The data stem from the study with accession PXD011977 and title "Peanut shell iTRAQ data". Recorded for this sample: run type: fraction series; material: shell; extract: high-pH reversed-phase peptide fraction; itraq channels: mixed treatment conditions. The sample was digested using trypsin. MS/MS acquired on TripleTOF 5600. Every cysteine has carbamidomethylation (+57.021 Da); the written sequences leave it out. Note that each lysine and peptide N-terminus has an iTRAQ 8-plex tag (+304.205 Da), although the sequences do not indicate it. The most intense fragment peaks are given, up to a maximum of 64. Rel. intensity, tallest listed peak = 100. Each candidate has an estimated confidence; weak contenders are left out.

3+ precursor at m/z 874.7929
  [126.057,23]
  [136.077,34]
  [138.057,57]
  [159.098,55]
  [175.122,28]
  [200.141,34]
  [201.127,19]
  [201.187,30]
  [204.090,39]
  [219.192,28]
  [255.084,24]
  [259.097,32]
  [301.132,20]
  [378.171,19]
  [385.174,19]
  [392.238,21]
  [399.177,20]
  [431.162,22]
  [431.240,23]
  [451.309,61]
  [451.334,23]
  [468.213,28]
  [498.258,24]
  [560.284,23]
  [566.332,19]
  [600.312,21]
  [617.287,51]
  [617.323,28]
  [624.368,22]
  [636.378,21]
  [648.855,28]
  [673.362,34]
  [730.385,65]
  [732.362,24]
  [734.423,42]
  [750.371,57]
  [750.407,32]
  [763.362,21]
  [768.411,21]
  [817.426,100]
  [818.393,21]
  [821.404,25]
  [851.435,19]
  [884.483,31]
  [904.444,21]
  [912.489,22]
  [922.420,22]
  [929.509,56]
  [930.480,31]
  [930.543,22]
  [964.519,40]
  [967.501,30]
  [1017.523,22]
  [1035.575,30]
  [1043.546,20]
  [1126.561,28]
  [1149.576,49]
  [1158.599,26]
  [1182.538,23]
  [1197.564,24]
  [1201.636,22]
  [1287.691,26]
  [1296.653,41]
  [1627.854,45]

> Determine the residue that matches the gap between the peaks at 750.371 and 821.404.
The residue mass of alanine (A) is 71.037, which matches the gap of 71.033.

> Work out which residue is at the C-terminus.
It is arginine (R).

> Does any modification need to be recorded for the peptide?
Nope.

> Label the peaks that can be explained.
  175.122 y1+
  392.238 b1+
  431.240 y3+
  560.284 y4+
  617.323 b3-H2O+
  730.385 y6+
  732.362 b4-H2O+
  750.371 b4+
  817.426 y7+
  821.404 b5+
  904.444 b6-H2O+
  912.489 y8-H2O+
  1017.523 b7-H2O+
  1149.576 b8+
  1158.599 y10+

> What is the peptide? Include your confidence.
SGWDATLNWEDILSLGEQQR
Probability: 98%

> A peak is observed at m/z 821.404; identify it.
Ion: b5+. m/z: 821.404. Corresponds to the first 5 residues (SGWDA), charge 1+.

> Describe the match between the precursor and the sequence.
The computed m/z is 874.7749; the error is therefore +20.6 ppm.